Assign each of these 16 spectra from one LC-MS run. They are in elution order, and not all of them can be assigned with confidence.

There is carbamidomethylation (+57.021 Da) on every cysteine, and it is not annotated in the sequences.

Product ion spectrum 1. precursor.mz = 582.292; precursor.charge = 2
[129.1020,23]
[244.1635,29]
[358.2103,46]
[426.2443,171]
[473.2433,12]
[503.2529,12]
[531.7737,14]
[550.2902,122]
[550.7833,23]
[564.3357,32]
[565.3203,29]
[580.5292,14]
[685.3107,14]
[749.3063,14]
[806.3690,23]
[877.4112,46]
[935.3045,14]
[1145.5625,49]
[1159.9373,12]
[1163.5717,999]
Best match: TGKKM[Oxidation]EDNPK
Reliability: very likely
Not ruled out: none
Neutral mass: 1162.569 Da
Ions assigned: y1-H2O = 129.1020 | y2 = 244.1635 | y3 = 358.2103 | y4 = 473.2433 | y8++ = 503.2529 | y9++ = 531.7737 | prec-CH4SO++ = 550.2902 | y6-CH4SO = 685.3107 | y6 = 749.3063 | b7 = 806.3690 | y7 = 877.4112 | prec = 1163.5717

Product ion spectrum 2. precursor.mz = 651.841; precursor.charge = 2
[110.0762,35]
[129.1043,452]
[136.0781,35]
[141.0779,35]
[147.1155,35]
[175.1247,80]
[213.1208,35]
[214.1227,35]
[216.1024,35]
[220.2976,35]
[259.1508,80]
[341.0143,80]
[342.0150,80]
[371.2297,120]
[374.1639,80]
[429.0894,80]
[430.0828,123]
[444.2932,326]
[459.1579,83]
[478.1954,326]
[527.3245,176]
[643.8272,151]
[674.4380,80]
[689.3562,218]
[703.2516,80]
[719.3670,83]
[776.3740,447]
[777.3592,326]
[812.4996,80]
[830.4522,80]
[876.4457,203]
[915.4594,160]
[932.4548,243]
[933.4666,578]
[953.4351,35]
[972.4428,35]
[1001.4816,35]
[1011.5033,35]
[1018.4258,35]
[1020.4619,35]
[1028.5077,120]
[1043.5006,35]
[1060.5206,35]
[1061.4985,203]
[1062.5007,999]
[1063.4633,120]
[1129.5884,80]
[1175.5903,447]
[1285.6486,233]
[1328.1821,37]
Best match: KIEGVGSNGGQTR
Reliability: very likely
Not ruled out: none
Neutral mass: 1301.667 Da
Ions assigned: b3 = 371.2297 | b5 = 527.3245 | y8 = 776.3740 | y10 = 932.4548 | y11-H2O = 1043.5006 | y11 = 1061.4985

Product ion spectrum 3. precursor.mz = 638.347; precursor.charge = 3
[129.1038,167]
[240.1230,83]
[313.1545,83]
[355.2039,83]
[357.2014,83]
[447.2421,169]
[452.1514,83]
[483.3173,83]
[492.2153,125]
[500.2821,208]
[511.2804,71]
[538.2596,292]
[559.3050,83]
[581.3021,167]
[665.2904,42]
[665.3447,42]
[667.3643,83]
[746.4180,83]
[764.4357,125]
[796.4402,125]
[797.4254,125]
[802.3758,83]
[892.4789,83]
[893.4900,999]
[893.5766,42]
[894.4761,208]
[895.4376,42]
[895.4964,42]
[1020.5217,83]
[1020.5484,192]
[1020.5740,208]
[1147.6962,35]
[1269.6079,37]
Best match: SGKPLPPSQQPPAQPQQK
Reliability: very likely
Not ruled out: none
Neutral mass: 1912.019 Da
Ions assigned: y1-H2O = 129.1038 | y8++ = 447.2421 | y4 = 500.2821 | y9++ = 511.2804 | int. PPSQQ = 538.2596 | b11++ = 559.3050 | b8-H2O = 746.4180 | b8 = 764.4357 | y7 = 796.4402 | b9 = 892.4789 | y8 = 893.4900 | b10 = 1020.5484

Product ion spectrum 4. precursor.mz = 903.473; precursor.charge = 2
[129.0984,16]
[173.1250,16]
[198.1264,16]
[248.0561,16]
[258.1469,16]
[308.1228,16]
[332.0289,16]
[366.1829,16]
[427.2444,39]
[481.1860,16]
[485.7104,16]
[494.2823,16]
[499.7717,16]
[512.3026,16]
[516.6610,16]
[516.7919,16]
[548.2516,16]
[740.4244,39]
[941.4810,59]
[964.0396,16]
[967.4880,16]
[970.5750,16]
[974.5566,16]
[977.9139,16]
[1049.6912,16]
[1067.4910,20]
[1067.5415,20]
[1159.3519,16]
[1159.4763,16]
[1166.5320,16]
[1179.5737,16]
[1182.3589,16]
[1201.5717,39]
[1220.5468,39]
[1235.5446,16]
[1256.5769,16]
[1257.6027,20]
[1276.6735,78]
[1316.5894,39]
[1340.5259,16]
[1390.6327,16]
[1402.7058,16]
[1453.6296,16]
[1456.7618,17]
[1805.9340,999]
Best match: SIGGSKPLPSNLGSGGSYK
Reliability: toss-up
Not ruled out: none
Neutral mass: 1804.931 Da
Ions assigned: a2 = 173.1250 | b3 = 258.1469 | b8 = 740.4244 | y13 = 1276.6735 | prec = 1805.9340

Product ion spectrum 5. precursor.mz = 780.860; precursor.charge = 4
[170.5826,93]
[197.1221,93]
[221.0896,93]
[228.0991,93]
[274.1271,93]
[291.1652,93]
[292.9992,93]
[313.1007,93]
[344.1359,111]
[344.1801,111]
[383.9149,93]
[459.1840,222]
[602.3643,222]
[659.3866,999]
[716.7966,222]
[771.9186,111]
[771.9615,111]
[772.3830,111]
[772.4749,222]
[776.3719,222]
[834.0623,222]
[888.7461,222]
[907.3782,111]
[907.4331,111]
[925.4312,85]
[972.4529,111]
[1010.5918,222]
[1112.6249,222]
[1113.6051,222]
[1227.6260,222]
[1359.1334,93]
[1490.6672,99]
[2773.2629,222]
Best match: DSQQYPSHFSHANEHQDPENIGTLVNR
Reliability: very likely
Not ruled out: none
Neutral mass: 3119.411 Da
Ions assigned: b4 = 459.1840 | y5 = 602.3643 | y6 = 659.3866 | y20+++ = 772.3830 | y7 = 772.4749 | prec-H2O++++ = 776.3719 | y17++ = 972.4529 | y10 = 1112.6249 | y11 = 1227.6260 | y24-NH3 = 2773.2629

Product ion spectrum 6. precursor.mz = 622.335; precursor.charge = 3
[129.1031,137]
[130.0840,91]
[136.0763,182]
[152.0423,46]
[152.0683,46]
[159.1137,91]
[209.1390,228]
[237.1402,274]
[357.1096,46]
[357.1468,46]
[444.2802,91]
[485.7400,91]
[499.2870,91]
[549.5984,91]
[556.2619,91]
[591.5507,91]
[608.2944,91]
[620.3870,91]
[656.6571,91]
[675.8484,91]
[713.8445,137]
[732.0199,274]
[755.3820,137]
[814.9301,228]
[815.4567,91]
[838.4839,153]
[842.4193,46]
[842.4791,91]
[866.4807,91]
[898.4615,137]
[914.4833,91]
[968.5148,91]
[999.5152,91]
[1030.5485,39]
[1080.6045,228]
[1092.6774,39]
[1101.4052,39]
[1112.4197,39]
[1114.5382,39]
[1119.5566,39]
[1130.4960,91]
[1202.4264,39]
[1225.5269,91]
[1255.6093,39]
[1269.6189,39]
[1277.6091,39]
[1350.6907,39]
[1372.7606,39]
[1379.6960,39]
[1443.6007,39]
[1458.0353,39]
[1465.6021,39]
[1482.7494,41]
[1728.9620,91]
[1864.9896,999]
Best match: HVGTGGYLLTHDVASPLK
Reliability: very likely
Not ruled out: none
Neutral mass: 1863.983 Da
Ions assigned: y1-H2O = 129.1031 | y1-NH3 = 130.0840 | imm(Y) = 136.0763 | a2 = 209.1390 | y4 = 444.2802 | b13++ = 675.8484 | y16++ = 814.9301 | y8 = 866.4807 | b9 = 898.4615 | b10 = 999.5152 | y10 = 1080.6045 | b13 = 1350.6907 | prec = 1864.9896

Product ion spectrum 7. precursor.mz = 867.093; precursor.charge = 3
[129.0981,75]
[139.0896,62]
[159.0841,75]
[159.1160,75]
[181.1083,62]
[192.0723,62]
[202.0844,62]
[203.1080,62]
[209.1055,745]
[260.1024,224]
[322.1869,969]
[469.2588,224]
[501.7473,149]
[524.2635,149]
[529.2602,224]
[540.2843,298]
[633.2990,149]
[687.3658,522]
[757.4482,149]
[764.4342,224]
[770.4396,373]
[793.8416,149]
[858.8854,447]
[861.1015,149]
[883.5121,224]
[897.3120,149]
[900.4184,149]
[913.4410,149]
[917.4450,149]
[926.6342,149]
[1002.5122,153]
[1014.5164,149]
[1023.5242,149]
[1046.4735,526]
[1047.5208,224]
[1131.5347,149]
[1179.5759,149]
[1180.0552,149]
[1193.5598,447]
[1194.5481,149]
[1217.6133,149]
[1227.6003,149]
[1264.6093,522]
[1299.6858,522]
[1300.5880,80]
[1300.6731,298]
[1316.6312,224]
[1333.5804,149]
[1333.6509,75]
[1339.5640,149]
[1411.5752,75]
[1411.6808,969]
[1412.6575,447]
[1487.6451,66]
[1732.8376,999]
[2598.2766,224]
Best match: IKSNLDVLPDGNSDELGEQHSFGK
Reliability: toss-up
Not ruled out: none
Neutral mass: 2598.257 Da
Ions assigned: y9++ = 501.7473 | b7 = 770.4396 | y16++ = 858.8854 | prec-H2O+++ = 861.1015 | b8 = 883.5121 | y9 = 1002.5122 | y10 = 1131.5347 | y12 = 1333.5804 | y14-NH3 = 1487.6451

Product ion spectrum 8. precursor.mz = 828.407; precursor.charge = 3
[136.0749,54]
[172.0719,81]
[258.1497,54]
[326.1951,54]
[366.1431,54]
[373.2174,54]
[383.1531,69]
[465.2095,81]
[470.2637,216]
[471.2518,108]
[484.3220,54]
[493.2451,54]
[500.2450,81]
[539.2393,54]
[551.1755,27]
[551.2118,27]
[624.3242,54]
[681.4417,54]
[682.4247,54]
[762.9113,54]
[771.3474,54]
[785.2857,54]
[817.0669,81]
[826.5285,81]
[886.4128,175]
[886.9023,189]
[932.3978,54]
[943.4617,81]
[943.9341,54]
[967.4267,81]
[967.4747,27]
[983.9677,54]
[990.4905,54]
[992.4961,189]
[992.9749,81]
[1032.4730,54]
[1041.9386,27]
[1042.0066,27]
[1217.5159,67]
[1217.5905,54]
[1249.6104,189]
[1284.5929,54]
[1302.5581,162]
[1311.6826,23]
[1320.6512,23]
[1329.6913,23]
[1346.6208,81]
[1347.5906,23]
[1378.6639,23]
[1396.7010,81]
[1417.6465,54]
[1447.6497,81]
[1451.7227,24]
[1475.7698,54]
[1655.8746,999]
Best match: GNTQVVIPNLTESYASSHDPPEK
Reliability: very likely
Not ruled out: none
Neutral mass: 2482.199 Da
Ions assigned: imm(Y) = 136.0749 | b2 = 172.0719 | y2-H2O = 258.1497 | y4 = 470.2637 | b5 = 500.2450 | y16++ = 886.4128 | y18-NH3++ = 983.9677 | y18++ = 992.4961 | y19++ = 1042.0066 | y13 = 1447.6497

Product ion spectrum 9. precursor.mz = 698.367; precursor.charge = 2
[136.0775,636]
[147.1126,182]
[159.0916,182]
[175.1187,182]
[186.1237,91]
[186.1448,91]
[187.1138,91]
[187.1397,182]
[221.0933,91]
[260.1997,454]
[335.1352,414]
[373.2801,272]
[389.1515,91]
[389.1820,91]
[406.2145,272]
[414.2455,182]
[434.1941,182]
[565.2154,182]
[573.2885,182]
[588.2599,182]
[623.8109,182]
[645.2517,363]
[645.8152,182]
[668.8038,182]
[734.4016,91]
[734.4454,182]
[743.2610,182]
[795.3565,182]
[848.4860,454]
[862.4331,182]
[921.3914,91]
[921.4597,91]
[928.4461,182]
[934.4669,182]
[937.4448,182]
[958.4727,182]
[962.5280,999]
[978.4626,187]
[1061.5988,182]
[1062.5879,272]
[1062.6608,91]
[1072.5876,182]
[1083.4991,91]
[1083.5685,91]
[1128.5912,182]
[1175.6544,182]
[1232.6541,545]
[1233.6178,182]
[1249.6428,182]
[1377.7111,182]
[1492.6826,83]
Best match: YGNVNNDFVLLK
Reliability: near certain
Not ruled out: none
Neutral mass: 1394.719 Da
Ions assigned: imm(Y) = 136.0775 | y1 = 147.1126 | b2 = 221.0933 | y2 = 260.1997 | b3 = 335.1352 | y3 = 373.2801 | b6-NH3 = 645.2517 | y6 = 734.4454 | y7 = 848.4860 | y8 = 962.5280 | y9 = 1061.5988 | y10 = 1175.6544 | y11 = 1232.6541

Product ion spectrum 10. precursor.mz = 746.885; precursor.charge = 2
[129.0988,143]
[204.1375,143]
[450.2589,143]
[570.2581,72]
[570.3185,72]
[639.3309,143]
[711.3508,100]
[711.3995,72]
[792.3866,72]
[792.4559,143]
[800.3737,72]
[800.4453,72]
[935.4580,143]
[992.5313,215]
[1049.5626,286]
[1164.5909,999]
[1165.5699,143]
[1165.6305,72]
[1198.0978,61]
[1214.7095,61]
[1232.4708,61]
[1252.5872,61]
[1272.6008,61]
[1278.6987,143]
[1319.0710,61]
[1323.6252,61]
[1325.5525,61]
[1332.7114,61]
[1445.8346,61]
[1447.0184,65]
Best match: GSAIDGSLNDIFVGK
Reliability: very likely
Not ruled out: none
Neutral mass: 1491.755 Da
Ions assigned: y2 = 204.1375 | b7-H2O = 570.2581 | y12++ = 639.3309 | y9 = 992.5313 | y10 = 1049.5626 | y11 = 1164.5909 | b13-NH3 = 1272.6008

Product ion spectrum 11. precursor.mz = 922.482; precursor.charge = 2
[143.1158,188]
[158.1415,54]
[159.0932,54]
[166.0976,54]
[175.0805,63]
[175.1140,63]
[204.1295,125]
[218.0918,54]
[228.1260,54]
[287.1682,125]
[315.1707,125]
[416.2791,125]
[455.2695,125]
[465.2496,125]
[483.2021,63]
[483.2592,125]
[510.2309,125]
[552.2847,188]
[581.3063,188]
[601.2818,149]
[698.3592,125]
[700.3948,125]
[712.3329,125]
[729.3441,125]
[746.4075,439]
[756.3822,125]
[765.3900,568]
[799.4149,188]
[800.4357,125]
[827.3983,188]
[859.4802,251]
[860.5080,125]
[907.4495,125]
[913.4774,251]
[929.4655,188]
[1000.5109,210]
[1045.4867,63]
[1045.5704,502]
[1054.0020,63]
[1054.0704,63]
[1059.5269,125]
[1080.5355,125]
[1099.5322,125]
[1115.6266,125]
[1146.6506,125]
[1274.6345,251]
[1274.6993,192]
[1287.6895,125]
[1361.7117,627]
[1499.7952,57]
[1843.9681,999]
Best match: LGGSPASGATWLSAGDIVGK
Reliability: very likely
Not ruled out: none
Neutral mass: 1842.949 Da
Ions assigned: a2 = 143.1158 | imm(W) = 159.0932 | b4 = 315.1707 | y4 = 416.2791 | b6-H2O = 465.2496 | b6 = 483.2592 | b7-H2O = 552.2847 | b9 = 698.3592 | y8 = 746.4075 | y16-H2O++ = 756.3822 | y16++ = 765.3900 | y9 = 859.4802 | prec-H2O++ = 913.4774 | y10 = 1045.5704 | b12-H2O = 1080.5355 | y13 = 1274.6993 | y14 = 1361.7117 | prec = 1843.9681

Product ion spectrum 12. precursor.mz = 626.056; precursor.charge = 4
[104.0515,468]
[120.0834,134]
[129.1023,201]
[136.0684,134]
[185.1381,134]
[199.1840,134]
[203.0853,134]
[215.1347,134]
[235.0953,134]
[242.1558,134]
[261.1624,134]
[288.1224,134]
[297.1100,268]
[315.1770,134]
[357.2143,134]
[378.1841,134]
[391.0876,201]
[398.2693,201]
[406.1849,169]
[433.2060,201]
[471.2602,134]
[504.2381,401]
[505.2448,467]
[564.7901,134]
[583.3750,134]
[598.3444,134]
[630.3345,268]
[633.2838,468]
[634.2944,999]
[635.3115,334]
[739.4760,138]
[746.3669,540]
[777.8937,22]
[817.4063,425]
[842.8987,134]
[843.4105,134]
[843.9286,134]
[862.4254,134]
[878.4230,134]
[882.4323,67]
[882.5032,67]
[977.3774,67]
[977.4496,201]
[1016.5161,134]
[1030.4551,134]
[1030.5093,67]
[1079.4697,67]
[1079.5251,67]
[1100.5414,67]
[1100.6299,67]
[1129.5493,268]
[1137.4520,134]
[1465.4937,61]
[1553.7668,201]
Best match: KLDNPDSKFTLYMMAIEAGDNK
Reliability: very likely
Not ruled out: none
Neutral mass: 2500.195 Da
Ions assigned: imm(M) = 104.0515 | imm(F) = 120.0834 | y1-H2O = 129.1023 | b3 = 357.2143 | y4 = 433.2060 | b4 = 471.2602 | y5 = 504.2381 | b10-H2O++ = 564.7901 | b11++ = 630.3345 | y6 = 633.2838 | y7 = 746.3669 | y8 = 817.4063 | b14++ = 842.8987 | b15++ = 878.4230 | y10 = 1079.4697 | b10-NH3 = 1129.5493 | b13 = 1553.7668

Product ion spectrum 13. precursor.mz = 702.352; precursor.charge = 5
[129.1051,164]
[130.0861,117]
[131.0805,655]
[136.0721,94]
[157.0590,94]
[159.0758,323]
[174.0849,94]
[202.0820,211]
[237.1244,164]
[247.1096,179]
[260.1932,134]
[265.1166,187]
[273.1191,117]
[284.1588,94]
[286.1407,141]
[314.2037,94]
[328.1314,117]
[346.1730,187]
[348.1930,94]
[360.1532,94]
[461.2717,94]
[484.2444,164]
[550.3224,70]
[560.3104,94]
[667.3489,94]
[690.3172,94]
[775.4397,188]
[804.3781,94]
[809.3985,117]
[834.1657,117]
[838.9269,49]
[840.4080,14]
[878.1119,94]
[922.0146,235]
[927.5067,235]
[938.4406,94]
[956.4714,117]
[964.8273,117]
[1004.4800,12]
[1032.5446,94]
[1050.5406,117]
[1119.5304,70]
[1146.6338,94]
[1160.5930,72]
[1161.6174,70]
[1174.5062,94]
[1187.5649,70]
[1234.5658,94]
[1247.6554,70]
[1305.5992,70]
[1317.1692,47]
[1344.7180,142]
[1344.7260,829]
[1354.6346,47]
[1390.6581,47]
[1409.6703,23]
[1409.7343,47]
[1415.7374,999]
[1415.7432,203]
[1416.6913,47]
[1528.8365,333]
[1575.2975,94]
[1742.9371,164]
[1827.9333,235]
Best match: SANSGSIFLLHACAHNPTGLDPSKEQWDTILK
Reliability: very likely
Not ruled out: none
Neutral mass: 3506.724 Da
Ions assigned: y1-NH3 = 130.0861 | a2 = 131.0805 | b2 = 159.0758 | y2 = 260.1932 | b3 = 273.1191 | int. GLD = 286.1407 | int. SIF = 348.1930 | b4 = 360.1532 | int. SIFL = 461.2717 | y6 = 775.4397 | y8 = 1032.5446 | y10 = 1247.6554 | y11 = 1344.7180 | y16 = 1827.9333

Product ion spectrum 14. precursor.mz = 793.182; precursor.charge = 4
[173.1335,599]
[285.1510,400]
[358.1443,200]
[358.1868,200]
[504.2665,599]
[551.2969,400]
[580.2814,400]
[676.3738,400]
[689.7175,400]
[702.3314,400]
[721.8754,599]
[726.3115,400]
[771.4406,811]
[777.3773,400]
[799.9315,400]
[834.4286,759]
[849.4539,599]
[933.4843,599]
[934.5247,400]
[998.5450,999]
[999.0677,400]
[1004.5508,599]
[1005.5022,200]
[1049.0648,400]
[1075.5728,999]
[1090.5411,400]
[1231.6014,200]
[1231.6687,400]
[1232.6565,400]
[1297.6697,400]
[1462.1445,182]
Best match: HHKGVLDATAAGVGAGVGVIGAGVAAVGTTASGVNK
Reliability: very likely
Not ruled out: none
Neutral mass: 3168.699 Da
Ions assigned: b11++ = 551.2969 | y7 = 676.3738 | b16++ = 721.8754 | b18++ = 799.9315 | y9 = 834.4286 | b19++ = 849.4539 | y10 = 933.4843 | b21++ = 934.5247 | b23++ = 998.5450 | y11 = 1004.5508 | y12 = 1075.5728 | y14 = 1231.6687 | b14-NH3 = 1297.6697

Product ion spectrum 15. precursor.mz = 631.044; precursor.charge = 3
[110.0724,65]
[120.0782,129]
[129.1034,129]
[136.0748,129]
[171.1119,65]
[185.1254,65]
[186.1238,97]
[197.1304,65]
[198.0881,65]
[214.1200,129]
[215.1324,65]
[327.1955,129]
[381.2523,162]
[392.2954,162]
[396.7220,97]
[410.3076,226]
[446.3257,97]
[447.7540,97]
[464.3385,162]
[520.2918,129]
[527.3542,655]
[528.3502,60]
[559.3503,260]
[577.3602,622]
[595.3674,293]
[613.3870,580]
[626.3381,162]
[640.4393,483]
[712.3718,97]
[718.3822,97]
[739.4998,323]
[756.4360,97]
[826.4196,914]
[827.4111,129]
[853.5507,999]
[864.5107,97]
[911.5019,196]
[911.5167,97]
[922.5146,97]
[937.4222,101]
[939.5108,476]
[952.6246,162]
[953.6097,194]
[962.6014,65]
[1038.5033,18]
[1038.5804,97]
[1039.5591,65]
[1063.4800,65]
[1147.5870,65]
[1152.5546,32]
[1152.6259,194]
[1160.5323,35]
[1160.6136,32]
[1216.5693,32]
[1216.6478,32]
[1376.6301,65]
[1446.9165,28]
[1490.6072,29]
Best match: FLTHVNNLVNVIPVIAK
Reliability: very likely
Not ruled out: none
Neutral mass: 1890.110 Da
Ions assigned: imm(H) = 110.0724 | imm(F) = 120.0782 | y1-H2O = 129.1034 | int. VN-CO = 186.1238 | int. PV = 197.1304 | int. VN = 214.1200 | int. PVIA = 381.2523 | y5 = 527.3542 | b11++ = 626.3381 | y6 = 640.4393 | b6 = 712.3718 | y7 = 739.4998 | b7 = 826.4196 | y8 = 853.5507 | b16-NH3++ = 864.5107 | b8 = 939.5108 | y9 = 952.6246 | b9 = 1038.5804 | b10 = 1152.6259

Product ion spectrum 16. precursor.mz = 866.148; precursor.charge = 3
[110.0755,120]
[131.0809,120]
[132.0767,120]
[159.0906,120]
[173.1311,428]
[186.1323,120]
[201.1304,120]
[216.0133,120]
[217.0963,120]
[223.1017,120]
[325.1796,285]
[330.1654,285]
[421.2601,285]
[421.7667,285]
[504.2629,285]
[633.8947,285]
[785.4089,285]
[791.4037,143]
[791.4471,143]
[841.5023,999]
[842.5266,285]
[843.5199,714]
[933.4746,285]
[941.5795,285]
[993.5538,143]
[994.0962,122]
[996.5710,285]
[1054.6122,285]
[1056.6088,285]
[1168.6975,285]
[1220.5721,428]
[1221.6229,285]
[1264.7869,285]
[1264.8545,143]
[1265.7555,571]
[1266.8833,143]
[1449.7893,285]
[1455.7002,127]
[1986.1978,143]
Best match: VTEGVGEIFGTELPLNVPVQLTGVK
Reliability: toss-up
Not ruled out: none
Neutral mass: 2595.422 Da
Ions assigned: a2 = 173.1311 | b3 = 330.1654 | y8++ = 421.2601 | b8 = 785.4089 | y8 = 841.5023 | y10 = 1054.6122 | y12 = 1264.7869

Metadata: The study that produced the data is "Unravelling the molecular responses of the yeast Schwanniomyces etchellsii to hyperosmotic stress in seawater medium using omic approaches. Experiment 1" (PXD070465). Schwanniomyces etchellsii was grown in freshwater-based (YPD) or seawater-based (SW-YPD) medium and sampled at different growth stages. Proteomes were compared to find molecular features behind its halotolerance. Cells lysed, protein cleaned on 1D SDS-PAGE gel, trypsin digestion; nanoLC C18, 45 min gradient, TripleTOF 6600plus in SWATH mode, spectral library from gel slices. Experimental condition: organism: Schwanniomyces etchellsii; strain: CECT 11406; material: yeast cells. Digestion enzyme: trypsin. The measurements were made on TripleTOF 6600+.